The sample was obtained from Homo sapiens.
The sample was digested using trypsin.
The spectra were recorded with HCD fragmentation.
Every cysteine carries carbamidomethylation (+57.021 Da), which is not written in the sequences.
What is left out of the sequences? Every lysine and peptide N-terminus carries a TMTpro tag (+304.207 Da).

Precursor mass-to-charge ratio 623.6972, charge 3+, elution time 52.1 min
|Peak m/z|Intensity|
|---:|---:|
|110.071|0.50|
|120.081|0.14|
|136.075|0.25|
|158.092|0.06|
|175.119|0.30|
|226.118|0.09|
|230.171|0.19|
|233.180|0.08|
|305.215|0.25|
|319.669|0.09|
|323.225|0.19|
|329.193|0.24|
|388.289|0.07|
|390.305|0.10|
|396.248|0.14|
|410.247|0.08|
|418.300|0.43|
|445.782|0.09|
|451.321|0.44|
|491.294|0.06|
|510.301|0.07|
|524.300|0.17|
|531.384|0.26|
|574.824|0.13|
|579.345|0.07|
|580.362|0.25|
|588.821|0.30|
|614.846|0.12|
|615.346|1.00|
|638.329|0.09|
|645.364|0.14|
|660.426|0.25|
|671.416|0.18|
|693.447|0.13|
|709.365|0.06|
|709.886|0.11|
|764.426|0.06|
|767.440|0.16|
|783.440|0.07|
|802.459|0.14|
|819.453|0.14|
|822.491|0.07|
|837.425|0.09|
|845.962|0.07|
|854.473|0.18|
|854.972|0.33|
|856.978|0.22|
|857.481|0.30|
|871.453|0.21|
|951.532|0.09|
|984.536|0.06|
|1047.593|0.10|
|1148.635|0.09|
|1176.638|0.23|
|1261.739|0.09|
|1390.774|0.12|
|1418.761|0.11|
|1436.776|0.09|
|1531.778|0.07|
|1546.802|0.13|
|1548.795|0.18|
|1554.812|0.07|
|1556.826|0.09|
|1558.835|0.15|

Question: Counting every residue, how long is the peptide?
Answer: The peptide has 10 residues.

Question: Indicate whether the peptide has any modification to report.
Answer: No modifications to list.

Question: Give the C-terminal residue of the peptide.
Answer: K, that is, lysine.

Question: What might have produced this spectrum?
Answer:
  RINMVEELEK (prob. 0.99)

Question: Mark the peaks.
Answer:
* 305.215 = whole tag
* 410.247 = b4++
* 451.321 = y1
* 524.300 = b6++
* 580.362 = y2
* 588.821 = b7++
* 645.364 = b8++
* 671.416 = b3-NH3
* 693.447 = y3
* 709.886 = b9++
* 802.459 = b4-NH3
* 822.491 = y4
* 951.532 = y5
* 1047.593 = b6
* 1148.635 = a7
* 1176.638 = b7
* 1390.774 = a9
* 1418.761 = b9

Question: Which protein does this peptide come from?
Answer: Lysine--tRNA ligase (KARS1, Q15046), residues 393 to 402.

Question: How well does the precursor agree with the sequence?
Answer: Theoretical m/z 623.6968; mass error +0.6 ppm.